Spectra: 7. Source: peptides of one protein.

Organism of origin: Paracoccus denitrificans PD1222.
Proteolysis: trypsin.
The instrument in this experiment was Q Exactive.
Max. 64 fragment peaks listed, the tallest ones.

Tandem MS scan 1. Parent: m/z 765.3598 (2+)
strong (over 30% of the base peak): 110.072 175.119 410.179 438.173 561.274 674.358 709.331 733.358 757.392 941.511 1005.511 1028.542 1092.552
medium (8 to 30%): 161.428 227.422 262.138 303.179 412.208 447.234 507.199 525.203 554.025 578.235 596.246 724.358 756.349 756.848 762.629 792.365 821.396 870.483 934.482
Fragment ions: {"imm. H": 110.072, "y1": 175.119, "y2": 303.179, "a5": 410.179, "b5": 438.173, "y4": 447.234, "b6-H2O": 507.199, "b6": 525.203, "y5": 561.274, "b7-H2O": 578.235, "b7": 596.246, "y6": 674.358, "b8": 709.331, "precursor-CH4SO²⁺": 733.358, "precursor-H2O²⁺": 756.349, "precursor-NH3²⁺": 756.848, "b9-CH4SO": 792.365, "y7": 821.396, "y8-CH4SO": 870.483, "y8": 934.482, "y9": 1005.511, "y10": 1092.552}
Top hit: GEGGHSALM[+15.9949]INGSQR
Posterior probability: 0.99

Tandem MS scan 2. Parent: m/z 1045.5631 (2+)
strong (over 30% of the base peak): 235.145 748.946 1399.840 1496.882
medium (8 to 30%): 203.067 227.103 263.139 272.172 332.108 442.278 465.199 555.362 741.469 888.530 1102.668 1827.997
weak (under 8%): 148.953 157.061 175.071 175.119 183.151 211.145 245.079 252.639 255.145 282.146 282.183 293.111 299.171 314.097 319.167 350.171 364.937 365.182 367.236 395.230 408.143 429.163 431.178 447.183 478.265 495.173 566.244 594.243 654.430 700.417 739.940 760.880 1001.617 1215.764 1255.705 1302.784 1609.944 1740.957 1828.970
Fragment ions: {"internal SD-CO": 175.071, "y1": 175.119, "internal IP-CO": 183.151, "internal SD": 203.067, "internal IP": 211.145, "internal EP": 227.103, "a2": 235.145, "internal DE": 245.079, "y2-NH3": 255.145, "b2": 263.139, "y2": 272.172, "internal PPS": 282.146, "internal SDE-H2O": 314.097, "internal SDE": 332.108, "b3": 350.171, "internal PPSI": 395.230, "internal SDEP": 429.163, "internal VSDE": 431.178, "y4": 442.278, "b4-H2O": 447.183, "b4": 465.199, "y5": 555.362, "a5": 566.244, "b5": 594.243, "y6": 654.430, "y13²⁺": 700.417, "y14-H2O²⁺": 739.940, "y7": 741.469, "y14²⁺": 748.946, "y8": 888.530, "y9": 1001.617, "y10": 1102.668, "y11": 1215.764, "y12": 1302.784, "y13": 1399.840, "y14": 1496.882, "y16": 1740.957, "y17": 1827.997}
Top hit: YVSDEPPSITLFSVIGIPR
Posterior probability: 0.99

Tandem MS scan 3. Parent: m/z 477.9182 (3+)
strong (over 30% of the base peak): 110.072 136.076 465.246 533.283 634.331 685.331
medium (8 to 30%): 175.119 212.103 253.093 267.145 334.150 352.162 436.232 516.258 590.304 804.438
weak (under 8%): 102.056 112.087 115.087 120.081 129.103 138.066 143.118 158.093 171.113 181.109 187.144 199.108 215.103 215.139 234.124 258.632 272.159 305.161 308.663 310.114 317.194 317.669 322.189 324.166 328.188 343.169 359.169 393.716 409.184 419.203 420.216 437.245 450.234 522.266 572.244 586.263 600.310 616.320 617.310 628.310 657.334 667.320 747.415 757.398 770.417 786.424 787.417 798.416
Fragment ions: {"imm. H": 110.072, "imm. R-NH3": 112.087, "imm. F": 120.081, "imm. Y": 136.076, "internal GI-CO": 143.118, "y1-NH3": 158.093, "internal GI": 171.113, "y1": 175.119, "internal IT-CO": 187.144, "internal TP": 199.108, "internal PN": 212.103, "internal DV": 215.103, "internal IT": 215.139, "b2": 253.093, "y4-NH3²⁺": 258.632, "y4²⁺": 267.145, "internal GIT": 272.159, "y2-NH3": 305.161, "y5-H2O²⁺": 308.663, "y5²⁺": 317.669, "y2": 322.189, "a3": 324.166, "internal DVL": 328.188, "b3-H2O": 334.150, "b6²⁺": 343.169, "b3": 352.162, "internal PNF": 359.169, "y7-H2O²⁺": 393.716, "y3-NH3": 419.203, "y3": 436.232, "b8²⁺": 450.234, "b4": 465.246, "y4-NH3": 516.258, "y4": 533.283, "y5-H2O": 616.320, "y5-NH3": 617.310, "b5": 628.310, "y5": 634.331, "a6": 657.334, "b6-H2O": 667.320, "b6": 685.331, "y6": 747.415, "a7": 770.417, "y7-H2O": 786.424, "y7-NH3": 787.417, "b7": 798.416, "y7": 804.438}
Top hit: HDVLYGITPNFR
Posterior probability: 0.99

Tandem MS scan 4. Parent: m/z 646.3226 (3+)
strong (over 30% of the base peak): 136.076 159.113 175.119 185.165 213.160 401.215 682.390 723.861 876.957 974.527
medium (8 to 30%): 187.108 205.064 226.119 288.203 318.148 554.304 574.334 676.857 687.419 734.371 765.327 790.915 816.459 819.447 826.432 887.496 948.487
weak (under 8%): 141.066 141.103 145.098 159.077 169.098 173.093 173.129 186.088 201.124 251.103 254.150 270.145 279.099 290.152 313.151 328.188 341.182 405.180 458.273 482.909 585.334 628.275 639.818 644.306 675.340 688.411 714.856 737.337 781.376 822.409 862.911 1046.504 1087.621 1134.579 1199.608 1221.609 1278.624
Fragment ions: {"imm. Y": 136.076, "internal PA-CO": 141.103, "internal PA": 169.098, "y1": 175.119, "a2": 185.165, "b2": 213.160, "internal PAG": 226.119, "internal YD-CO": 251.103, "internal YD": 279.099, "internal PAGS": 313.151, "y3": 401.215, "y5": 585.334, "internal PAGSWE": 628.275, "y11²⁺": 639.818, "y12²⁺": 675.340, "y6": 682.390, "y13-H2O²⁺": 714.856, "y13²⁺": 723.861, "y14²⁺": 781.376, "y7": 819.447, "y15²⁺": 862.911, "y8": 948.487, "y9": 1134.579, "y10": 1221.609, "y11": 1278.624}
Top hit: VIYDPAGSWEHPAIPER
Posterior probability: 0.99
Likely interfering peptide: M[+15.9949]GLSAELANTLR, charge 2, m/z 646.34; its peaks: b2 205.064, y2 288.203, b3 318.148, b4 405.180, y5 574.334, y6 687.419, y7 816.459, y8 887.496, y9 974.527

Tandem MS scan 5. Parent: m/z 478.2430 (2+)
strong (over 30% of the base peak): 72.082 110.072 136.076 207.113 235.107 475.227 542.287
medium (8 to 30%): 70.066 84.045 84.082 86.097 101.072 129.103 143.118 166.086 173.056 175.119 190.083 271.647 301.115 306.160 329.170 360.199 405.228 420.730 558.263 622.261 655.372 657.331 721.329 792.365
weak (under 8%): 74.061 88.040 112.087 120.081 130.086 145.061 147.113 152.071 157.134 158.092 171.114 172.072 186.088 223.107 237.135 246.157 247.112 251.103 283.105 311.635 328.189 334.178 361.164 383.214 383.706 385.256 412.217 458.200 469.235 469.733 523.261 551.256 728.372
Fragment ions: {"imm. V": 72.082, "imm. Q-NH3": 84.045, "imm. L/I": 86.097, "a1": 88.040, "imm. Q": 101.072, "imm. H": 110.072, "imm. R-NH3": 112.087, "a2": 145.061, "y1-NH3": 158.092, "b2": 173.056, "y1": 175.119, "y4²⁺": 271.647, "b3-H2O": 283.105, "b3": 301.115, "y2": 306.160, "y5²⁺": 328.189, "y6-NH3²⁺": 383.706, "y3": 405.228, "y7-NH3²⁺": 412.217, "y7²⁺": 420.730, "precursor-H2O²⁺": 469.235, "precursor-NH3²⁺": 469.733, "a5": 523.261, "y4": 542.287, "b5": 551.256, "y5": 655.372}
Top hit: DGQLHVMR
Posterior probability: 0.99
Likely interfering peptide: YAVM[+15.9949]DNAR, charge 2, m/z 478.22; its peaks: b2 235.107, y2 246.157, b3 334.178, y3 360.199, y4 475.227, y5 622.261, y6 721.329, y7 792.365

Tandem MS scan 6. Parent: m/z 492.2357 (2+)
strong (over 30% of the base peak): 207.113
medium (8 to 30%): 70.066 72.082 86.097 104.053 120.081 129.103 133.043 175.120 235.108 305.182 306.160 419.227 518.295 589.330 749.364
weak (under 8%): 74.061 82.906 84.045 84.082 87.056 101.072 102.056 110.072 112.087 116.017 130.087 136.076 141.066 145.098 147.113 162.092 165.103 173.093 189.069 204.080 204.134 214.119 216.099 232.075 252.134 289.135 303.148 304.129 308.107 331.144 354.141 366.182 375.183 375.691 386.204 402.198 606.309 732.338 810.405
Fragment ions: {"imm. V": 72.082, "imm. T": 74.061, "imm. K-NH3": 84.082, "imm. N": 87.056, "imm. F": 120.081, "y1-H2O": 129.103, "y1-NH3": 130.087, "imm. C(cam)": 133.043, "y1": 147.113, "internal C[+57.0215]A-CO": 204.080, "y2": 204.134, "a2": 207.113, "internal VN": 214.119, "internal NT": 216.099, "internal C[+57.0215]A": 232.075, "b2": 235.108, "y3": 305.182, "internal FC[+57.0215]": 308.107, "internal C[+57.0215]AV": 331.144, "y7-H2O²⁺": 366.182, "y7²⁺": 375.183, "internal AVNT": 386.204, "y4-NH3": 402.198, "y4": 419.227, "y5": 518.295, "y6": 589.330, "y7-NH3": 732.338, "y7": 749.364}
Top hit: SFC[+57.0215]AVNTGK
Posterior probability: 0.99

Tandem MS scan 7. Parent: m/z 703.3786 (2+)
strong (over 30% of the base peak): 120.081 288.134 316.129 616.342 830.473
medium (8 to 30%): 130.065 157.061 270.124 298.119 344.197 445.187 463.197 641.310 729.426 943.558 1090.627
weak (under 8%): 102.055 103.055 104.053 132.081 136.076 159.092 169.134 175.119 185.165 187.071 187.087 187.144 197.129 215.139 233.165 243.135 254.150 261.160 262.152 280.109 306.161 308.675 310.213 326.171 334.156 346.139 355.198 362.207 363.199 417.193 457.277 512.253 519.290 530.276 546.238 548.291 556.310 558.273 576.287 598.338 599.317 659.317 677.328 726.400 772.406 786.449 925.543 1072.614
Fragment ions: {"a1": 102.055, "imm. F": 120.081, "imm. W": 159.092, "y1": 175.119, "internal LT-CO": 187.144, "internal LT-H2O": 197.129, "internal LT": 215.139, "internal FL-CO": 233.165, "internal PGV": 254.150, "internal FL": 261.160, "y2": 262.152, "a2": 288.134, "b2-H2O": 298.119, "internal WF-CO": 306.161, "y6²⁺": 308.675, "b2": 316.129, "internal WF": 334.156, "internal FLT-H2O": 344.197, "internal PGVT": 355.198, "internal FLT": 362.207, "y3": 363.199, "b3-H2O": 445.187, "b3": 463.197, "y5": 519.290, "a4": 548.291, "b4-H2O": 558.273, "b4": 576.287, "y6-NH3": 599.317, "y6": 616.342, "b5-H2O": 659.317, "b5": 677.328, "y7": 729.426, "b6-H2O": 772.406, "y8": 830.473, "y9-H2O": 925.543, "y9": 943.558, "y10-H2O": 1072.614, "y10": 1090.627}
Top hit: EWFLTLPGVTSR
Posterior probability: 0.99

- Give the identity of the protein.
  Lipoprotein (Pden_0431, A1AZ51).

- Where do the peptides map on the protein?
  YVSDEPPSITLFSVIGIPR (35-53), GEGGHSALMINGSQR (54-68), VIYDPAGSWEHPAIPER (69-85), HDVLYGITPNFR (86-97), SFCAVNTGK (139-147), EWFLTLPGVTSR (169-180), DGQLHVMR (208-215).

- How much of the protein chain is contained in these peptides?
  A total of 92 of 215 residues (43%).